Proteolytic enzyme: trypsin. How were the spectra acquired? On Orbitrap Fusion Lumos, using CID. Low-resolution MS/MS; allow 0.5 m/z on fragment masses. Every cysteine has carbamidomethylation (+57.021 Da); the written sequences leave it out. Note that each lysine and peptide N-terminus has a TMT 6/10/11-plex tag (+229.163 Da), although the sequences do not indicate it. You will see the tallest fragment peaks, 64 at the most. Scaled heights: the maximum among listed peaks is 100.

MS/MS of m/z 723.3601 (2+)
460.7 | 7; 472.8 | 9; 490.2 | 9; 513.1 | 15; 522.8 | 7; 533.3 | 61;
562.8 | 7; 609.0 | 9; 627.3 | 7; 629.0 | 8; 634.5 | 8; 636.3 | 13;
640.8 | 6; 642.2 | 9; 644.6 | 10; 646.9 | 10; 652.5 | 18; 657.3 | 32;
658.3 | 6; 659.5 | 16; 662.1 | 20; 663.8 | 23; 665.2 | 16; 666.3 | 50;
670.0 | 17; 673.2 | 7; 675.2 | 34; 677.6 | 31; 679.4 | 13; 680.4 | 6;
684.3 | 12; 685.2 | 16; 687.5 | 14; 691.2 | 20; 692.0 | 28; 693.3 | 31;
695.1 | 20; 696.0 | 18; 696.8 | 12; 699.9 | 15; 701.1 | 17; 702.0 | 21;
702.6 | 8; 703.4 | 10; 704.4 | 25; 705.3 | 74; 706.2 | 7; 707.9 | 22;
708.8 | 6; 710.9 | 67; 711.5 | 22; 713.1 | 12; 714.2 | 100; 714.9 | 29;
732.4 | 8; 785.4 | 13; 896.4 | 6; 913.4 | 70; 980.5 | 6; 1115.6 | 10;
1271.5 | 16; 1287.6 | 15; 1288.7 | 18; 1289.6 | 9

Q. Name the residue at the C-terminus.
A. R, arginine.

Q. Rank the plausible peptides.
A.
1. TSDQAHSSVER, 0.99

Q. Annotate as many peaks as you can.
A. y4 at 490.2, b3 at 533.3, b5 at 732.4, y7 at 785.4, y8-NH3 at 896.4, y8 at 913.4, y10 at 1115.6, b10 at 1271.5

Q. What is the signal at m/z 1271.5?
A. At m/z 1271.5: b10, corresponding to the first 10 residues (TSDQAHSSVE), charge 1+.

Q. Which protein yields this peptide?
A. Aromatic-L-amino-acid decarboxylase (Ddc, P14173), residues 187 to 197; it is shared, with other genes numbering 1.